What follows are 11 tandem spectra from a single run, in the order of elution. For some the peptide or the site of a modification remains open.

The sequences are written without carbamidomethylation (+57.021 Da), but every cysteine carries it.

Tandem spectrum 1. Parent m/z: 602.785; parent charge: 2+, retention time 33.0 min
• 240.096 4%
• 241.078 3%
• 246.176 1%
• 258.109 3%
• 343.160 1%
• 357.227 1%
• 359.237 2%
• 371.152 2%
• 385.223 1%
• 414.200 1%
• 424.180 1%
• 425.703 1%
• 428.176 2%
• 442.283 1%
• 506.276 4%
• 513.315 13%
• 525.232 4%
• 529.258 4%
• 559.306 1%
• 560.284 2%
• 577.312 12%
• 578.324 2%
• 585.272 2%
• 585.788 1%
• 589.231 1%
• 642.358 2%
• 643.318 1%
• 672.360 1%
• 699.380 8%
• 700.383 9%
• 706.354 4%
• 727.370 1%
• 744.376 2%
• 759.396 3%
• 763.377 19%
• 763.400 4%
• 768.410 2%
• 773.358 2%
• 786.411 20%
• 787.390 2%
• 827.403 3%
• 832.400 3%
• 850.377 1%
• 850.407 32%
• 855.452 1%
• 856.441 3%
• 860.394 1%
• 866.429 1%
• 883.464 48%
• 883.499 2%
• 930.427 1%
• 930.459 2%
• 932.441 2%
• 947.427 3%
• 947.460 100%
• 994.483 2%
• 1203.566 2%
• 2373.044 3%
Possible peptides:
1. EQPSGEAM[+15.9949]IAR [99%]
Modifications: oxidation on M8
Intensity explained: 79%
Neutral mass: 1203.555 Da
Ions assigned:
ion	m/z
b2-H2O+	240.096
b2-NH3+	241.078
b2+	258.109
y3+	359.237
b4-H2O+	424.180
y8++	425.703
y4+	506.276
y5-CH4SO+	513.315
y10-H2O++	529.258
y5-NH3+	560.284
y5+	577.312
internal-PSGEAM[+15.9949]	589.231
y6-CH4SO+	642.358
y7-CH4SO+	699.380
y6+	706.354
y7+	763.377
y8-CH4SO+	786.411
y8-H2O+	832.400
y8+	850.407
y9-CH4SO+	883.464
y9-NH3+	930.427
y9+	947.460

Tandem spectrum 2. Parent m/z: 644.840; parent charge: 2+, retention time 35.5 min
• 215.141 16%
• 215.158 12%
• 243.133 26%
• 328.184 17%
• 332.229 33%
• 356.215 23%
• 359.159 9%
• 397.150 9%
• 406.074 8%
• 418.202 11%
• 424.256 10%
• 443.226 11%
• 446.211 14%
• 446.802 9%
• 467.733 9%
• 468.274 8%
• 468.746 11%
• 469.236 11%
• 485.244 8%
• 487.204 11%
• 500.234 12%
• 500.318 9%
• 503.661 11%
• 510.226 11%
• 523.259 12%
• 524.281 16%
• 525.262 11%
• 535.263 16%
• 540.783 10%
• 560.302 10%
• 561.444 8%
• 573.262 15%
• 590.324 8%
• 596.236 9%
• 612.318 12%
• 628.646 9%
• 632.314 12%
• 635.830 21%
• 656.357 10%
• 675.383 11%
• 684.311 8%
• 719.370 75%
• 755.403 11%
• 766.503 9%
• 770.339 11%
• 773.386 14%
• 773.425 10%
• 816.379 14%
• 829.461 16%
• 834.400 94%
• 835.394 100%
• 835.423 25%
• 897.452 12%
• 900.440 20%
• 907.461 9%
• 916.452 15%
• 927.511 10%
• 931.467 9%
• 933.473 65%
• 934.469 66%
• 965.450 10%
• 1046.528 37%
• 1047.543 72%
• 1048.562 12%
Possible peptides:
1. EILVDANSN[+0.9840]GKK [95%]
Modifications: deamidation on N9
Intensity explained: 42%
Neutral mass: 1287.665 Da
Ions assigned:
ion	m/z
a2+	215.141
b2+	243.133
internal-LVD	328.184
y3+	332.229
b3+	356.215
precursor-H2O++	635.830
y7+	719.370
b7+	755.403
y8-H2O+	816.379
y8+	834.400
y9-NH3+	916.452
y9+	933.473
y9+ isotope	934.469
y10+	1046.528

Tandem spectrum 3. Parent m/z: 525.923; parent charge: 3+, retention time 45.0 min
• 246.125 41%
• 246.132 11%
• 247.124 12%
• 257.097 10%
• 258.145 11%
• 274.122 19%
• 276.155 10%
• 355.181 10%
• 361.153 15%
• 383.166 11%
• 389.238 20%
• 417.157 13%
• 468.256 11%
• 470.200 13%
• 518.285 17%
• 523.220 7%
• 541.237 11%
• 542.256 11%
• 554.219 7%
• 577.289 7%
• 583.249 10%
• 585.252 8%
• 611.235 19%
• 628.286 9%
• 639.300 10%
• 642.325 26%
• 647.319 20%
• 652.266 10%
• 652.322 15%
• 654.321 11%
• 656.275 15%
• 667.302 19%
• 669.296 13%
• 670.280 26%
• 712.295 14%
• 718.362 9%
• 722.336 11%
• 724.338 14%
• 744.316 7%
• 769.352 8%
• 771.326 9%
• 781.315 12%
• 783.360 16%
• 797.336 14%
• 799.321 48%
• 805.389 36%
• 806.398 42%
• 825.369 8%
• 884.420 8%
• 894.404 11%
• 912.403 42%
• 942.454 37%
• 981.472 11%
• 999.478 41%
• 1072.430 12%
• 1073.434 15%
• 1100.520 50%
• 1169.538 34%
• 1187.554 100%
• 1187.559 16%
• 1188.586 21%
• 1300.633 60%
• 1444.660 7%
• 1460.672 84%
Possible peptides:
1. ICISTGHSAEEIEK as its M+2 isotope [99%]
Modifications: only the fixed ones
Intensity explained: 55%
Neutral mass: 1574.747 Da (M+2 peak)
Ions assigned:
ion	m/z
a2+	246.125
y2-H2O+	258.145
b2+	274.122
y2+	276.155
internal-CIS	361.153
internal-STGH	383.166
y3+	389.238
y4+	518.285
y10-NH3++	542.256
y5+	647.319
y6+	718.362
y13-NH3++	722.336
b7+	769.352
y7+	805.389
y7+ isotope	806.398
y8+	942.454
y9-H2O+	981.472
y9+	999.478
y10+	1100.520
y11-H2O+	1169.538
y11+	1187.554
y12+	1300.633
y13+	1460.672

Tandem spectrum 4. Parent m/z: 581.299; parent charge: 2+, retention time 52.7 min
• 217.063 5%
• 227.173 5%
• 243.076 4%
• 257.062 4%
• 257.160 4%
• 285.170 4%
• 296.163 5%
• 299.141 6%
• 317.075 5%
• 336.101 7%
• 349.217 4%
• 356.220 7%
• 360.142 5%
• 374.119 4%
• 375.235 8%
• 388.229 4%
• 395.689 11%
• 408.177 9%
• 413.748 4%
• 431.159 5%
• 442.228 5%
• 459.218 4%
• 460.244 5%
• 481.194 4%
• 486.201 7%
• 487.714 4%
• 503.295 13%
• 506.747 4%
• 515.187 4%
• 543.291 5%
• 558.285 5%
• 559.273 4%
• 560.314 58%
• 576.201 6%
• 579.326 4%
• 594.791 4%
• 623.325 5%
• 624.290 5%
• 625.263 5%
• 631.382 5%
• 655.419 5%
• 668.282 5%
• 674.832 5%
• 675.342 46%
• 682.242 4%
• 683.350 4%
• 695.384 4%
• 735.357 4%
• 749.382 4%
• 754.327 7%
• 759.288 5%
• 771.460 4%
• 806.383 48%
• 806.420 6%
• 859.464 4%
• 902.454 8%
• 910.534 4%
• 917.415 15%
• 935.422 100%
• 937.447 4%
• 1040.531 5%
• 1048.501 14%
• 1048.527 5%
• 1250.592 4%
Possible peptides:
1. LIEMN[+0.9840]GQTVR [99%]
Modifications: deamidation on N5
Intensity explained: 57%
Neutral mass: 1160.583 Da
Ions assigned:
ion	m/z
b2+	227.173
y2-NH3+	257.160
b3+	356.220
y3+	375.235
y8-H2O++	459.218
y4+	503.295
y5-NH3+	543.291
y5+	560.314
y6+	675.342
y7+	806.383
y8-H2O+	917.415
y8+	935.422
y9+	1048.501

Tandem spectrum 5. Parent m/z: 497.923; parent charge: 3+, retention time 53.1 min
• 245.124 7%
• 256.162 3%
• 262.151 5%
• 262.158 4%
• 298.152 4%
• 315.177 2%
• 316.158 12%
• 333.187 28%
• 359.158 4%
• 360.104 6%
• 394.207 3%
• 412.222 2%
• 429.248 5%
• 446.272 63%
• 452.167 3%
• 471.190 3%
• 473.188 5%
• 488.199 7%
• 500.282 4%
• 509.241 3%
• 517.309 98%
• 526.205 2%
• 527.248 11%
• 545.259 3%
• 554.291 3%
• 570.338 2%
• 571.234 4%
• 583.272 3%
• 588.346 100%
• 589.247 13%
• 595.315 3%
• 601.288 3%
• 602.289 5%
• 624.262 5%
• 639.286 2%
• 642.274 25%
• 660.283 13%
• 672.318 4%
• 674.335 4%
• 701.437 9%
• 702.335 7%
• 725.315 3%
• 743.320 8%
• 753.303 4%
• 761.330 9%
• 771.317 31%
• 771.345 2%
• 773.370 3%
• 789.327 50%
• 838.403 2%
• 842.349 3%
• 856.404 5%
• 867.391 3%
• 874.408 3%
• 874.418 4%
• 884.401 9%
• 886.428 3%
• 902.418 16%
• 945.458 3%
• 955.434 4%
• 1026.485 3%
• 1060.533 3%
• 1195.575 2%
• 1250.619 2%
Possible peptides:
1. EATKDDELAALASR as its M+2 isotope [99%]
Modifications: none
Intensity explained: 81%
Neutral mass: 1490.747 Da (M+2 peak)
Ions assigned:
ion	m/z
y2-NH3+	245.124
y2+	262.151
y3-H2O+	315.177
y3-NH3+	316.158
y3+	333.187
internal-KDD	359.158
internal-DDE	360.104
b4-H2O+	412.222
y4-NH3+	429.248
y4+	446.272
internal-DDEL	473.188
internal-KDDE	488.199
y5-NH3+	500.282
y5+	517.309
b5-H2O+	527.248
b5+	545.259
y6-H2O+	570.338
y6+	588.346
b6-H2O+	642.274
b6+	660.283
y7+	701.437
a7+	761.330
b7-H2O+	771.317
b7+	789.327
a8+	874.418
b8-H2O+	884.401
b8+	902.418
b9-H2O+	955.434
b10-H2O+	1026.485
y10+	1060.533

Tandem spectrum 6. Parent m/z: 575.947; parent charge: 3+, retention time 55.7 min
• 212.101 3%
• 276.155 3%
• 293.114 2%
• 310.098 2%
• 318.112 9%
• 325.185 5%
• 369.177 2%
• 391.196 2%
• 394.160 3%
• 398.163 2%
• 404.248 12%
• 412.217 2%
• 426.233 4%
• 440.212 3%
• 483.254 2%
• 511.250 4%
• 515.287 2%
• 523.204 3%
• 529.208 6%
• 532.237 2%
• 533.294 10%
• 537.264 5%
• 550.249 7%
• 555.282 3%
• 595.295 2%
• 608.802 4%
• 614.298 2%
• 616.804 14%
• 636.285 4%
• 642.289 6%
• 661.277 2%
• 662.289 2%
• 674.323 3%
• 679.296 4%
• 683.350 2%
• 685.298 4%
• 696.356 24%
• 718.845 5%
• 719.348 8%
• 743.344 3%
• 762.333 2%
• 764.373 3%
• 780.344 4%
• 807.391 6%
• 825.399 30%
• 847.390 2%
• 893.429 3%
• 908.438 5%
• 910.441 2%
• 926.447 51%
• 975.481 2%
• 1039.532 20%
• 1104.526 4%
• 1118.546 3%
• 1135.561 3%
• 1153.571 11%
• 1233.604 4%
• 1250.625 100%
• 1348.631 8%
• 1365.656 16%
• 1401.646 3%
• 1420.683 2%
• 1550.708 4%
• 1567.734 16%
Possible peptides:
1. GVMADPNLTEYEKEK as its M+2 isotope [99%]
Modifications: none
Intensity explained: 78%
Neutral mass: 1724.819 Da (M+2 peak)
Ions assigned:
ion	m/z
internal-PN	212.101
y2+	276.155
internal-EY	293.114
internal-MAD	318.112
internal-PNL	325.185
internal-TEY	394.160
y3+	404.248
internal-PNLT	426.233
internal-DPNL	440.212
y4-H2O+	515.287
internal-TEYE	523.204
y4+	533.294
internal-EYEK	550.249
y11-H2O++	674.323
b7+	685.298
y5+	696.356
y12++	718.845
y12++ isotope	719.348
y6-H2O+	807.391
y6+	825.399
y7-H2O+	908.438
y7+	926.447
y8+	1039.532
y9-H2O+	1135.561
y9+	1153.571
y10-NH3+	1233.604
y10+	1250.625
y11-NH3+	1348.631
y11+	1365.656
y13-NH3+	1550.708
y13+	1567.734

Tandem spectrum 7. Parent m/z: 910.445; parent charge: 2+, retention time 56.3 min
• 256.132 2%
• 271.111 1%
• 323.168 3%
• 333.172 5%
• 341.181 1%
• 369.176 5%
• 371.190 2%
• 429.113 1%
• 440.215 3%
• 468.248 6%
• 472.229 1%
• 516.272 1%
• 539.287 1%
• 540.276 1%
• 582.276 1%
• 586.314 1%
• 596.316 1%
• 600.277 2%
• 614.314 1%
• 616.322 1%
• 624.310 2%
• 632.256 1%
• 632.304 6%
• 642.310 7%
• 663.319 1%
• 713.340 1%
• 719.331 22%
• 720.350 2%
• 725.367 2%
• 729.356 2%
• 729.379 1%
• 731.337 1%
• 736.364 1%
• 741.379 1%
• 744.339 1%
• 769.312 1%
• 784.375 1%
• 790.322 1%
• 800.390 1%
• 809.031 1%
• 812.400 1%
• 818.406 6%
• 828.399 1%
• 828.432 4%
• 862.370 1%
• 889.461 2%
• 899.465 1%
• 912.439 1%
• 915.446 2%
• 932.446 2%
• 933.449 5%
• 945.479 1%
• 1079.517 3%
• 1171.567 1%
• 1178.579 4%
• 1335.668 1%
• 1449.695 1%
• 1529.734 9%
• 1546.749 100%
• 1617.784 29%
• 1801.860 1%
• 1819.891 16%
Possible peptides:
1. TTAPN[+0.9840]GVVFNVSGNQDAK [70%]
Neutral mass: 1818.875 Da
Ions assigned:
ion	m/z
b3-H2O+	256.132
y3+	333.172
internal-PN[+0.9840]GV	369.176
b4+	371.190
internal-PN[+0.9840]GVV	468.248
a7+	614.314
y6+	632.304
b7+	642.310
y7+	719.331
b8+	741.379
y8-H2O+	800.390
y8+	818.406
y9+	932.446
y10+	1079.517
b12-NH3+	1171.567
y11+	1178.579
y14+	1449.695
y15-NH3+	1529.734
y15+	1546.749
y16+	1617.784
precursor+	1819.891

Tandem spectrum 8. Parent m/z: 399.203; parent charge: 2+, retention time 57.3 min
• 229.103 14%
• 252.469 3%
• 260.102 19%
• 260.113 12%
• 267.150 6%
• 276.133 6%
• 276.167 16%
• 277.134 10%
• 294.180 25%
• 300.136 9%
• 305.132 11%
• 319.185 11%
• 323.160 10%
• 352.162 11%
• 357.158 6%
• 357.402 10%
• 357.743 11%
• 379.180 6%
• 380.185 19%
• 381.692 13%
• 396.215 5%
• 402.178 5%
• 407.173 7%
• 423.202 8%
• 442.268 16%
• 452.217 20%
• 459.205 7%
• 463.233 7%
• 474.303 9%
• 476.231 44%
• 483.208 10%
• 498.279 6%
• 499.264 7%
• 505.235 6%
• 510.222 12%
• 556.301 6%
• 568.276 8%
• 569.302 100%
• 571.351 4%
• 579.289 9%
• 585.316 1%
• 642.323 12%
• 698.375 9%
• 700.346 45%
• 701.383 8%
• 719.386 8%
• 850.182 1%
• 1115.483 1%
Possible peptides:
1. PMAGFFK [98%]
Modifications: none
Intensity explained: 40%
Neutral mass: 796.391 Da
Ions assigned:
ion	m/z
b2+	229.103
internal-AGF	276.133
y2-H2O+	276.167
y2+	294.180
b3+	300.136
internal-GFF	352.162
b4+	357.158
internal-MAGF	407.173
internal-AGFF	423.202
y5+	569.302
y6+	700.346

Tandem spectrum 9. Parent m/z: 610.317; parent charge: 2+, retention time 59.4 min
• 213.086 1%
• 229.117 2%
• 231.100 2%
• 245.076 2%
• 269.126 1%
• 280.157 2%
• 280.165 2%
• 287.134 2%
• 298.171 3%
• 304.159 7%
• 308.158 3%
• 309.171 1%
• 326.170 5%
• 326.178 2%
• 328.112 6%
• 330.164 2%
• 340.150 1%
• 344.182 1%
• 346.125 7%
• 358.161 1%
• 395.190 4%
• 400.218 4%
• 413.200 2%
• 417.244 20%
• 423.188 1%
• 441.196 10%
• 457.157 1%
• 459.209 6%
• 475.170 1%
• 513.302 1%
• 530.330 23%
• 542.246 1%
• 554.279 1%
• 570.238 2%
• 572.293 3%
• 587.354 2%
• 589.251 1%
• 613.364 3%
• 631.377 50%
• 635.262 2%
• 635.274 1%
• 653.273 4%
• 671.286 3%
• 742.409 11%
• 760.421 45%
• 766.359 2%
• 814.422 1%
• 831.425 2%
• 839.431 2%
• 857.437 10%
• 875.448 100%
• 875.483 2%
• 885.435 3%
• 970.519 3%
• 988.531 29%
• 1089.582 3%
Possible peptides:
1. ETIDETIIER as its M+1 isotope [99%]
Modifications: none
Intensity explained: 88%
Neutral mass: 1218.619 Da (M+1 peak)
Ions assigned:
ion	m/z
b2-H2O+	213.086
internal-ID	229.117
b2+	231.100
internal-DE	245.076
y2-NH3+	287.134
y2+	304.159
b3-H2O+	326.170
internal-DET-H2O	328.112
internal-TID	330.164
internal-IDE-H2O	340.150
b3+	344.182
internal-DET	346.125
internal-IDE	358.161
y3-NH3+	400.218
y3+	417.244
b4-H2O+	441.196
b4+	459.209
y4-NH3+	513.302
y4+	530.330
b5-H2O+	570.238
y5-H2O+	613.364
y5+	631.377
b6-H2O+	671.286
y6-H2O+	742.409
y6+	760.421
y7-H2O+	857.437
y7+	875.448
y8-H2O+	970.519
y8+	988.531
y9+	1089.582

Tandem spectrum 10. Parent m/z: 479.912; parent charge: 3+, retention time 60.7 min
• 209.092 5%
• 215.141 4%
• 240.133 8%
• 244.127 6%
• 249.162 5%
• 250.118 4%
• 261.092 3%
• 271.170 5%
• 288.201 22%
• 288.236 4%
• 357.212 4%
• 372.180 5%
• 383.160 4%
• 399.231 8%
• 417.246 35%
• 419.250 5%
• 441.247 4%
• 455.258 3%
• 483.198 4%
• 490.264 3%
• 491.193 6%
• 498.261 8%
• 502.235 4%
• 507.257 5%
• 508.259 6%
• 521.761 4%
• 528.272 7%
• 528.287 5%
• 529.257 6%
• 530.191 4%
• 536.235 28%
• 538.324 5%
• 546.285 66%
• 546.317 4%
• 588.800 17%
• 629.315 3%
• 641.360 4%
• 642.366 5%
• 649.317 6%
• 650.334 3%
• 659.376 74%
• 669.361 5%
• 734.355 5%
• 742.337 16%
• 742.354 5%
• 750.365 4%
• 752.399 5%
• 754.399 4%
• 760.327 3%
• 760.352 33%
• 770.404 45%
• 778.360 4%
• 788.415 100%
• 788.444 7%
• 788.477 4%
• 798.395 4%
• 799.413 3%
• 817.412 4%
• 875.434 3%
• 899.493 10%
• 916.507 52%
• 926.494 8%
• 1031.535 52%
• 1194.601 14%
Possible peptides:
1. ELYDKELEEIR as its M+1 isotope [99%]
Modifications: none
Intensity explained: 76%
Neutral mass: 1436.714 Da (M+1 peak)
Ions assigned:
ion	m/z
a2+	215.141
internal-DK	244.127
y2+	288.201
y3-H2O+	399.231
y3+	417.246
b8-NH3++	502.235
y4-H2O+	528.272
y4-NH3+	529.257
internal-YDKE	536.235
y4+	546.285
y9-H2O++	588.800
y5-H2O+	641.360
y5-H2O+ isotope	642.366
b5+	649.317
y5+	659.376
a6+	750.365
b6-H2O+	760.352
y6-H2O+	770.404
b6+	778.360
y6+	788.415
y7-NH3+	899.493
y7+	916.507
y8+	1031.535
y9+	1194.601

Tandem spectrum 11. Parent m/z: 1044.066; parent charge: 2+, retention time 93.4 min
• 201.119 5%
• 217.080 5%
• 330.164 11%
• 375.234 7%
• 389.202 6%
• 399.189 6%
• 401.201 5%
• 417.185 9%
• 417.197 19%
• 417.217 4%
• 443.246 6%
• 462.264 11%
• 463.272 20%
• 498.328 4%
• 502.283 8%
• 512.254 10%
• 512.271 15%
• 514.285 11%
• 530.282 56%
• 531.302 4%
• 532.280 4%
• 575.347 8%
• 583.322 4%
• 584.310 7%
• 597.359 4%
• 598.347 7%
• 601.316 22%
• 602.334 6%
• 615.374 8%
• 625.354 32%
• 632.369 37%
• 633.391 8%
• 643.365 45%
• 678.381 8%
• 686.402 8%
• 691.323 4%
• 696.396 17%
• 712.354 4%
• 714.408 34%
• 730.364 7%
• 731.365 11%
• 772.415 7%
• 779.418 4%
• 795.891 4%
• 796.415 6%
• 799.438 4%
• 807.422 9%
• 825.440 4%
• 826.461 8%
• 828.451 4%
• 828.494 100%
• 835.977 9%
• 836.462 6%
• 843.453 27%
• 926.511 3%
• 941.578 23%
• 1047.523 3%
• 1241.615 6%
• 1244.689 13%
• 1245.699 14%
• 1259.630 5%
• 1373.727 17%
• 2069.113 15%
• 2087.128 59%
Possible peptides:
1. SLSEILAEN[+0.9840]STLPVGISSIR [95%]
Modifications: deamidation on N9
Intensity explained: 71%
Neutral mass: 2086.117 Da
Ions assigned:
ion	m/z
internal-SE	217.080
internal-LSE	330.164
y3+	375.234
a4+	389.202
b4-H2O+	399.189
b4+	417.197
y4+	462.264
a5+	502.283
b5-H2O+	512.271
b5+	530.282
y5+	575.347
a6+	615.374
b6-H2O+	625.354
y6+	632.369
b6+	643.365
b7-H2O+	696.396
b7+	714.408
y15++	779.418
b8-H2O+	825.440
y8+	828.494
y16++	835.977
b8+	843.453
y9+	941.578
b12-H2O+	1241.615
y12+	1244.689
y12+ isotope	1245.699
b12+	1259.630
y13+	1373.727
precursor+	2087.128

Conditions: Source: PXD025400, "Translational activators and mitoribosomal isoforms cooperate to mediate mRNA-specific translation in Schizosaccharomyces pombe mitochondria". The biological source of the sample is Schizosaccharomyces pombe 927. The study identifies translational activators (Cbp7, Cbp8) and partners controlling Cytb and Cox1 synthesis in fission yeast mitochondria. cMyc-tagged Cbp7, Mrh5 and Ppr4 were immunoprecipitated from mitochondrial extracts, with an untagged wild type as control, and co-purifying proteins were identified by LC-MS/MS. Anti-cMyc immunoprecipitation from mitochondria (Mg2+), short SDS-PAGE migration, Coomassie staining, in-gel trypsin digestion; nanoElute C18 Aurora column 100 min gradient, timsTOF Pro PASEF DDA, m/z 100-1700. Conditions of this sample: material: mitochondria; extract: anti-cMyc immunoprecipitate. Proteolysis: trypsin. MS/MS acquired on timsTOF Pro.